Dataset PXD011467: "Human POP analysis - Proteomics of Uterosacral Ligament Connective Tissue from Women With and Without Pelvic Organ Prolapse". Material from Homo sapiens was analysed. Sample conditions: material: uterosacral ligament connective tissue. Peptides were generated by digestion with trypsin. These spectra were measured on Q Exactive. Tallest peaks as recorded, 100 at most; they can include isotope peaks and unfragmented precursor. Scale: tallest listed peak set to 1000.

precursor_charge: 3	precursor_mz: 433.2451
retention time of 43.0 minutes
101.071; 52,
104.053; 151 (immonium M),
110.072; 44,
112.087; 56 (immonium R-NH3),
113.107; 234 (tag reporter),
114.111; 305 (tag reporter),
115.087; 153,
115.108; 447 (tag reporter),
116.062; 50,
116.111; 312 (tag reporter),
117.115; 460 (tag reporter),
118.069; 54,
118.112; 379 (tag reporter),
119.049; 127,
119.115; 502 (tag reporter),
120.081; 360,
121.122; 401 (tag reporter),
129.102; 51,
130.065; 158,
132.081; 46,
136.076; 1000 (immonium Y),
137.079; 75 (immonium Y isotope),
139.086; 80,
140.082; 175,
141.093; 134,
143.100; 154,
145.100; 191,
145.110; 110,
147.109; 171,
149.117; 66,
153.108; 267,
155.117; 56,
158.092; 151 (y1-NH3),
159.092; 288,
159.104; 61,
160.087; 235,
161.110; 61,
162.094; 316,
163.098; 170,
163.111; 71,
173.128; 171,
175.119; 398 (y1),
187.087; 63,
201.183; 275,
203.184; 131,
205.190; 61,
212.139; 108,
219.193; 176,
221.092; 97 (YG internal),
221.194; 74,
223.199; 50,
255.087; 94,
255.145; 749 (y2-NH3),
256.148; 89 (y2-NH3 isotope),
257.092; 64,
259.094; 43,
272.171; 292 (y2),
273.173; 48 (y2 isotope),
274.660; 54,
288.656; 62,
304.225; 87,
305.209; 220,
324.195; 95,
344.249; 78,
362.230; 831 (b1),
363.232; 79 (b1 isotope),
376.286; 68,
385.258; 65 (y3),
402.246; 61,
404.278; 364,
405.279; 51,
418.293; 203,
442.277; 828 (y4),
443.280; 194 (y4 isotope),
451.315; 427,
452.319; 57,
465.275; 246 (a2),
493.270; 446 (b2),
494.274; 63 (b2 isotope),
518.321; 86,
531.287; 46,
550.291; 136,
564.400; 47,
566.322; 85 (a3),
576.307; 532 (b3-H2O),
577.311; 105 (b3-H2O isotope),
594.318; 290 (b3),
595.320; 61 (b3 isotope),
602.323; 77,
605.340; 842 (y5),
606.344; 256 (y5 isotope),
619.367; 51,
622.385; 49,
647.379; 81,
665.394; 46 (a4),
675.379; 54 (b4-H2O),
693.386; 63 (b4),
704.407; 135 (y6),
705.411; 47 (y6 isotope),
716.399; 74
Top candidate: (itraq8)-GMTVYGLPR
Estimated probability: 99%
Elemental formula: C51[13C]7H96N15[15N]O15S; Theoretical neutral mass: 1296.7167 Da; Explained intensity: 60%; Backbone bonds with an ion: 8 of 8; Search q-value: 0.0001; Organism: Homo sapiens